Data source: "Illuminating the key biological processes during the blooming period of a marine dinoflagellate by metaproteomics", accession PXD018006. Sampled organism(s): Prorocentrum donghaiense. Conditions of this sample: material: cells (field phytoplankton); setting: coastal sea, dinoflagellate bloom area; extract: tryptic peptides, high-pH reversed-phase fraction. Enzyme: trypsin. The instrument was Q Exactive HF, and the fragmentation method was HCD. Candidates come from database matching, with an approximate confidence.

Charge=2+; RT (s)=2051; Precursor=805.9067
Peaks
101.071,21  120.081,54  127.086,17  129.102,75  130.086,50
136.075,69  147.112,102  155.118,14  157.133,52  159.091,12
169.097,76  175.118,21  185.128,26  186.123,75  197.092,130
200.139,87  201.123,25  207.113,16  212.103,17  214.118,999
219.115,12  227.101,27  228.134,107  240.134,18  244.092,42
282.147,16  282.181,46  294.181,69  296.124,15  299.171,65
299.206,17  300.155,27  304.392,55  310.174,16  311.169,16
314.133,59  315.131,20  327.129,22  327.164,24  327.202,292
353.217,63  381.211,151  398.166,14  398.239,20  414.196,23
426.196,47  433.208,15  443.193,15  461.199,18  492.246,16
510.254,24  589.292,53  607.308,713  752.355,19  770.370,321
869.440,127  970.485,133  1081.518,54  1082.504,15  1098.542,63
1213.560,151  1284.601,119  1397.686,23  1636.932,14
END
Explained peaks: 147.112 [y1], 294.181 [y2], 381.211 [y3], 510.254 [y4], 607.308 [y5], 770.370 [y6], 869.440 [y7], 970.485 [y8], 1098.542 [y9], 1213.560 [y10], 1284.601 [y11], 1397.686 [y12], 214.118 [b2], 327.202 [b3], 398.239 [b4], 129.102 [y1-H2O], 130.086 [y1-NH3], 492.246 [y4-H2O], 589.292 [y5-H2O], 752.355 [y6-H2O], 1081.518 [y9-NH3], 197.092 [b2-NH3], 310.174 [b3-NH3], 186.123 [a2], 299.206 [a3], 157.133 [internal LA-CO], 185.128 [internal LA], 200.139 [internal NL-CO], 201.123 [internal TV], 227.101 [internal PE], 228.134 [internal NL], 244.092 [internal DQ], 296.124 [internal PES-H2O], 299.171 [internal NLA], 300.155 [internal LAD], 314.133 [internal PES], 315.131 [internal ADQ], 414.196 [internal NLAD], 461.199 [internal PESF], 101.071 [imm. Q], 120.081 [imm. F], 136.075 [imm. Y]
Potential peptides:
1) VNLADQTVYPESFK [0.99]
Formula: C73H111N17O24; Precursor error: +0.0 ppm; Explained intensity: 89%; From protein: glutamate decarboxylase (PCOR1329_LOCUS75445, A0ABN9XC93); Neutral mass: 1609.799 Da